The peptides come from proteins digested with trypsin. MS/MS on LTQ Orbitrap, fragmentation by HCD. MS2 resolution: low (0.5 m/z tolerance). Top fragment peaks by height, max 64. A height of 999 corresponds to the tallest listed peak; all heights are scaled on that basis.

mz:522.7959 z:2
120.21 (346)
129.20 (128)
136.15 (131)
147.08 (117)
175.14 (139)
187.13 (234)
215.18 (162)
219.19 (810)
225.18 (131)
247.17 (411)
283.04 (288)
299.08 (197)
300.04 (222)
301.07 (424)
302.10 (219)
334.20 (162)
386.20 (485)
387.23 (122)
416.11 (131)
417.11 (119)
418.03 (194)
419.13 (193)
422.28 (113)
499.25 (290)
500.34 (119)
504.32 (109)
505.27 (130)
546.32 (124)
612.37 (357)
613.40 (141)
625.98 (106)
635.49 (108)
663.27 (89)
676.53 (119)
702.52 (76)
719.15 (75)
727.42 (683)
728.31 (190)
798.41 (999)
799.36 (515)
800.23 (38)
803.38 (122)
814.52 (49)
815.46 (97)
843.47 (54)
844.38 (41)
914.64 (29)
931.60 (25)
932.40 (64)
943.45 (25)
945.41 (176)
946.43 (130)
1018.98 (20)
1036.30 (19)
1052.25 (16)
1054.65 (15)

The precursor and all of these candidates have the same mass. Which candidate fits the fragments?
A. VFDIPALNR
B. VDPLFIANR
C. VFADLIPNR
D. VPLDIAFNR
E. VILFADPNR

C (VFADLIPNR).

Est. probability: 99%
Assigned peaks:
immonium F: 120.21
y1: 175.14
a2: 219.19
b2: 247.17
y3: 386.20
y3 M+1: 387.23
y4: 499.25
y4 M+1: 500.34
b5: 546.32
y5: 612.37
y5 M+1: 613.40
y6: 727.42
y6 M+1: 728.31
y7: 798.41
y7 M+1: 799.36
y8: 945.41
y8 M+1: 946.43